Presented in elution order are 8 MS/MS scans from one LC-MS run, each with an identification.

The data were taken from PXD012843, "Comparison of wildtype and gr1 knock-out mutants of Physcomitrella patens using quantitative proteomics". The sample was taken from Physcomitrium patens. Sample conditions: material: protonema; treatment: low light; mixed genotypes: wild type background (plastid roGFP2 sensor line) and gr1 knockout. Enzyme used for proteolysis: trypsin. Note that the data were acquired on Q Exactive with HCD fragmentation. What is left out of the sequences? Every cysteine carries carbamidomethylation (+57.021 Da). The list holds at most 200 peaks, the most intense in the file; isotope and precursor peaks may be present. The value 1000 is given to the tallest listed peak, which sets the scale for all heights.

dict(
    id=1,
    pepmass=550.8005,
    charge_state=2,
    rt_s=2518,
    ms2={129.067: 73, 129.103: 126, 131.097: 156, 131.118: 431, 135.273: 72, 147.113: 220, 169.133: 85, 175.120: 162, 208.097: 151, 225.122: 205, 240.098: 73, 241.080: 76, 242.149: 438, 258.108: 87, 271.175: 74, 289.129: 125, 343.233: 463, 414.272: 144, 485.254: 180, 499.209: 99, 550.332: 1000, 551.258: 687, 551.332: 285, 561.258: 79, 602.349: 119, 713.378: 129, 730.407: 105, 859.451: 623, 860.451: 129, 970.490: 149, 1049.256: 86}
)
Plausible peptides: {"LQEQSTAPVK": "99%"}
Monoisotopic mass: 1099.5873 Da
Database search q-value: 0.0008
Fragment assignments: y8 = 859.451, y3 = 343.233, b2 = 242.149, y1 = 147.113, b2-NH3 = 225.122, y9-H2O^2 = 485.254, y9-NH3 = 970.490, y4 = 414.272, y8+i = 860.451, y7-NH3 = 713.378, y1-H2O = 129.103, y6 = 602.349, y7 = 730.407, int QE = 258.108, int QE-H2O = 240.098

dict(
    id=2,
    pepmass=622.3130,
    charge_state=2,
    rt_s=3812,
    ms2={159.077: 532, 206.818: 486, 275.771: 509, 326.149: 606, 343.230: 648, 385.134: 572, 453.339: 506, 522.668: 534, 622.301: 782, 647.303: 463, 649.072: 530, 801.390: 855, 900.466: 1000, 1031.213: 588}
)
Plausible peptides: {"SGAGAVEAEEPVK": "90%"}
Monoisotopic mass: 1242.6092 Da
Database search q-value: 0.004
Fragment assignments: y8 = 900.466, y7 = 801.390, y3 = 343.230, b5-H2O = 326.149

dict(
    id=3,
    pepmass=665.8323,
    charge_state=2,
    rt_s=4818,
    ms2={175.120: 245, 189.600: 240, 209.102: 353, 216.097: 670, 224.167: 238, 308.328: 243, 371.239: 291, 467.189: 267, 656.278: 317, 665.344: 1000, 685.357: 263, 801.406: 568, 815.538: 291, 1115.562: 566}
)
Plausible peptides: {"SQSNIDDVTPVR": "90%"}
Monoisotopic mass: 1329.6525 Da
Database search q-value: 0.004
Fragment assignments: b2 = 216.097, y7 = 801.406, y10 = 1115.562, y3 = 371.239, y1 = 175.120

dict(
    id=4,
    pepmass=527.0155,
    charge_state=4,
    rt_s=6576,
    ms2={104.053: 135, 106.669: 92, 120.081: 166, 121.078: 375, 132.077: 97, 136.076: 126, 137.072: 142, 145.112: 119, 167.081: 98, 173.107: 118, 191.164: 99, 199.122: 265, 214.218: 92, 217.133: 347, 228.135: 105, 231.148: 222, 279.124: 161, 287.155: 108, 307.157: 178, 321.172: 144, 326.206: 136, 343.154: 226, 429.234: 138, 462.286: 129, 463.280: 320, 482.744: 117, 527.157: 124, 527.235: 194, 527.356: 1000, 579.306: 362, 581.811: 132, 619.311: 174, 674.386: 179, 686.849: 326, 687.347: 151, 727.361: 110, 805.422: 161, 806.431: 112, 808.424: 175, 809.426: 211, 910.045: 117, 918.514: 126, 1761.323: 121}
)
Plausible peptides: {"KTM[Oxidation]EINPDNQIMEELRK": "90%"}
Monoisotopic mass: 2104.0293 Da
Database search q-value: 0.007
Fragment assignments: y11^2 = 686.849, y5 = 674.386, b5 = 619.311, y6 = 805.422, y11^2+i = 687.347, imm. M = 104.053, y7 = 918.514, y6+i = 806.431

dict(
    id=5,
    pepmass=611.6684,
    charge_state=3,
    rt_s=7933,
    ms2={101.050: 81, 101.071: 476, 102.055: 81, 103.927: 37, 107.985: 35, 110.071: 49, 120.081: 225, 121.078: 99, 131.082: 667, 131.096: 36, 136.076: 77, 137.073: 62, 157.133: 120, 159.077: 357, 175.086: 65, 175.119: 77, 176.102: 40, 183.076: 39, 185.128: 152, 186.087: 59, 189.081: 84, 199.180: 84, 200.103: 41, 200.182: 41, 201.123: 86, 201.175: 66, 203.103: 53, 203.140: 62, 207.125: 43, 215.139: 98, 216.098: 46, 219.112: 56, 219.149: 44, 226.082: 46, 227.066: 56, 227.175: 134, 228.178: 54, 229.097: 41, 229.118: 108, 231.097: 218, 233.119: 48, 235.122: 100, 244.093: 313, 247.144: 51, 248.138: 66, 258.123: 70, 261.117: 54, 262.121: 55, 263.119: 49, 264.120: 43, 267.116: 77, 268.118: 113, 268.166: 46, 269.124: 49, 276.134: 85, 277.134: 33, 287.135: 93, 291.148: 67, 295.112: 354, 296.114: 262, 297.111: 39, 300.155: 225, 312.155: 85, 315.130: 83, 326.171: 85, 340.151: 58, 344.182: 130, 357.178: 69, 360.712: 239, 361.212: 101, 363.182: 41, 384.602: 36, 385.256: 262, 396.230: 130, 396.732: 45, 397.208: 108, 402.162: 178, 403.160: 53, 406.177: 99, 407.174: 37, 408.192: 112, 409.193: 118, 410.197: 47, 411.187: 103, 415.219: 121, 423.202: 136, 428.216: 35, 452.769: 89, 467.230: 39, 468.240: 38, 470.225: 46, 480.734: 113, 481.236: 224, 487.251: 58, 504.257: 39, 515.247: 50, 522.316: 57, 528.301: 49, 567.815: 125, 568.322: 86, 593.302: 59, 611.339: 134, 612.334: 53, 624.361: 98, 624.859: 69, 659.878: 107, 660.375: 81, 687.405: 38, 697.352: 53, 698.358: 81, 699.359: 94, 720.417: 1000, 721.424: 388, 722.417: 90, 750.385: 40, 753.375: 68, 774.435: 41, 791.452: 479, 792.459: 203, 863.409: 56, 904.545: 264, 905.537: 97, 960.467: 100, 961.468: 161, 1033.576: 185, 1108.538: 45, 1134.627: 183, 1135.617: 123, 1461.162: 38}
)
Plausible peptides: {"SAQDIALTELAPTHPIR": "99%"}
Monoisotopic mass: 1831.9792 Da
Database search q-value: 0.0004
Fragment assignments: y6 = 720.417, a2 = 131.082, y7 = 791.452, imm. Q = 101.071, y6+i = 721.424, b2 = 159.077, y8 = 904.545, y3 = 385.256, y6^2 = 360.712, int DIA = 300.155, y7+i = 792.459, y9 = 1033.576, y10 = 1134.627, b4 = 402.162, int LTE = 344.182, y7^2 = 396.230, y10^2 = 567.815, int ALTE = 415.219, y12^2 = 659.878, y6^2+i = 361.212, y11^2 = 624.361, b3 = 287.135, y8^2 = 452.769, y10^2+i = 568.322, int LTE-H2O = 326.171, int AQD = 315.130, y12^2+i = 660.375, imm. E = 102.055, y1 = 175.119, y11^2+i = 624.859, int QDI = 357.178, a5 = 487.251, y4 = 522.316, b5 = 515.247, imm. H = 110.071, y7^2+i = 396.732, int AQDI = 428.216

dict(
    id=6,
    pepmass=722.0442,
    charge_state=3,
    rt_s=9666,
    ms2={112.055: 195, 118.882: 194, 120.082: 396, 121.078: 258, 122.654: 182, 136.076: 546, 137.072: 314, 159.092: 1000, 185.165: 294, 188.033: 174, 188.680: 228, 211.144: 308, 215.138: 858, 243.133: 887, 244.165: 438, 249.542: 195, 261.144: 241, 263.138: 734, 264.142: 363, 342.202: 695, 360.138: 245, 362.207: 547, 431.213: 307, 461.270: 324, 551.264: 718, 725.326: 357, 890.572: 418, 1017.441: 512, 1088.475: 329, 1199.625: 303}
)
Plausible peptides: {"LPEKPLVLWAYESSPFCK": "90%"}
Monoisotopic mass: 2163.1074 Da
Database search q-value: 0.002
Fragment assignments: imm. W = 159.092, y4 = 551.264, imm. Y = 136.076, y8 = 1017.441, b8 = 890.572, imm. F = 120.082, y6 = 725.326, y9 = 1088.475, b2 = 211.144

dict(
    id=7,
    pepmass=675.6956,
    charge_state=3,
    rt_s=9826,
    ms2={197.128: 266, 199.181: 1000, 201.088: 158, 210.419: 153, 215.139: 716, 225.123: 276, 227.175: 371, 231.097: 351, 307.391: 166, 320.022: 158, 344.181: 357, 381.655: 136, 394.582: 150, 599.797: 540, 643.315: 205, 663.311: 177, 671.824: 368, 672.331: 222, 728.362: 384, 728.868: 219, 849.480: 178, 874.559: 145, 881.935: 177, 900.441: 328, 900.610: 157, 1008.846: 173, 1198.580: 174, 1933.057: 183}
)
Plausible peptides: {"LITELIGSPEDHDLGFLR": "90%"}
Monoisotopic mass: 2024.0579 Da
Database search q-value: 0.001
Fragment assignments: a2 = 199.181, int IT = 215.139, y10^2 = 599.797, y13^2 = 728.362, b2 = 227.175, y12^2 = 671.824, int ITE = 344.181, int TE = 231.097, int IT-H2O = 197.128, y12^2+i = 672.331, y13^2+i = 728.868, y11^2 = 643.315, y12-NH3^2 = 663.311, y10 = 1198.580

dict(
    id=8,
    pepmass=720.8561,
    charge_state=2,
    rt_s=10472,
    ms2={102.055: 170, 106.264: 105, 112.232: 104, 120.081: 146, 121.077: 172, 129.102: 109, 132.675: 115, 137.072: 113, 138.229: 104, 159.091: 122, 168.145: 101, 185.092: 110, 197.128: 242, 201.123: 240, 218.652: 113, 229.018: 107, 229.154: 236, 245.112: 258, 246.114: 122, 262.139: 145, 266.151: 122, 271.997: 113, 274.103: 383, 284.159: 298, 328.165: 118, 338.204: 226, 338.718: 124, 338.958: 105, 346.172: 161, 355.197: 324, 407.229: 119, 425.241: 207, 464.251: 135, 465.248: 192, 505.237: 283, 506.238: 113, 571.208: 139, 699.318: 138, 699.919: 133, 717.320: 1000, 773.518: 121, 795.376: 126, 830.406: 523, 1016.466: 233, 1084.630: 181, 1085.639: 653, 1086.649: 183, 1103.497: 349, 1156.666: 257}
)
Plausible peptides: {"[Gln->pyro-Glu]-QLISGELPDGWDK": "99%"}
Monoisotopic mass: 1439.6933 Da
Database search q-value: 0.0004
Fragment assignments: y6 = 717.320, y7 = 830.406, int SGE = 274.103, y10 = 1103.497, y4 = 505.237, y2-NH3 = 245.112, a2 = 197.128, int IS = 201.123, y9 = 1016.466, b3 = 338.204, b4 = 425.241, imm. E = 102.055, y2 = 262.139, y6-H2O = 699.318, b5-H2O = 464.251, imm. W = 159.091, b4-H2O = 407.229, y4+i = 506.238, y1-H2O = 129.102